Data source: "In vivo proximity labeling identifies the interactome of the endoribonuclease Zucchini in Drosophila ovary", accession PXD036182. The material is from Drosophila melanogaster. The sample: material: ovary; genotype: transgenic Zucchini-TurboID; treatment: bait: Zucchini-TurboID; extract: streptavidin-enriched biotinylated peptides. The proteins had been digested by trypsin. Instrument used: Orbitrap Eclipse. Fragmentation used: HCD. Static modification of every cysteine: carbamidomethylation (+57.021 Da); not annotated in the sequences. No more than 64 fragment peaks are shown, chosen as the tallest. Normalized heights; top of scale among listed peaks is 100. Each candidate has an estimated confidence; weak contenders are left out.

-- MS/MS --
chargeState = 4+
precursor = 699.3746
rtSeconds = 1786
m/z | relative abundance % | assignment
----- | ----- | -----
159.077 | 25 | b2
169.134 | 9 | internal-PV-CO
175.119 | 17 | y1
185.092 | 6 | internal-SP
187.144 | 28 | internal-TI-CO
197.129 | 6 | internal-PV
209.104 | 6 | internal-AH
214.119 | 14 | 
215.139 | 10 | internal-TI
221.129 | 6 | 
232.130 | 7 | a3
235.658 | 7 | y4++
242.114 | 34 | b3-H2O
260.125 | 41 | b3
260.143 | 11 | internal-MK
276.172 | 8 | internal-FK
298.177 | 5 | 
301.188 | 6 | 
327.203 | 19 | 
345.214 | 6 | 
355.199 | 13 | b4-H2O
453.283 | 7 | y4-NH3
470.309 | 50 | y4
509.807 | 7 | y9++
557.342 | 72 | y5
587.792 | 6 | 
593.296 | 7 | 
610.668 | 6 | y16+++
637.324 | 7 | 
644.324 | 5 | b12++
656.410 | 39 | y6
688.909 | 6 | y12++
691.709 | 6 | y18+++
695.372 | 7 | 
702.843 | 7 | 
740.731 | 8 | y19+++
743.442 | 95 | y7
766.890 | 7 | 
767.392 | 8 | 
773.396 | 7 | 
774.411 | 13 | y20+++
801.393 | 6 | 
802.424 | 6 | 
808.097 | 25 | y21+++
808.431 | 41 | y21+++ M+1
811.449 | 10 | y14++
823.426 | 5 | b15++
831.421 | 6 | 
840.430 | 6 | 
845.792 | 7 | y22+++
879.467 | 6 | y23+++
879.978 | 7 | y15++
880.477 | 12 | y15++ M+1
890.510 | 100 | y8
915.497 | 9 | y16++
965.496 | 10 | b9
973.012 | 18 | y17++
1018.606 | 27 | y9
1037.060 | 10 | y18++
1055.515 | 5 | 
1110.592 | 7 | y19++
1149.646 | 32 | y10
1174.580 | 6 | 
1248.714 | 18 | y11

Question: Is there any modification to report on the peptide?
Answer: Negative.

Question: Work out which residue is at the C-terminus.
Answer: Arginine, symbol R.

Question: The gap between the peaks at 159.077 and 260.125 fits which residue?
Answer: Difference 101.048, in line with threonine (T) (residue mass 101.048).

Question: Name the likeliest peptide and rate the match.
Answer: TGTITTFKDAHNMKVMKFSVSPVVR (99%)

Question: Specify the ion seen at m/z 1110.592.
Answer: The peak at m/z 1110.592 is assigned to y19++, which represents the last 19 residues (FKDAHNMKVMKFSVSPVVR), charge 2+.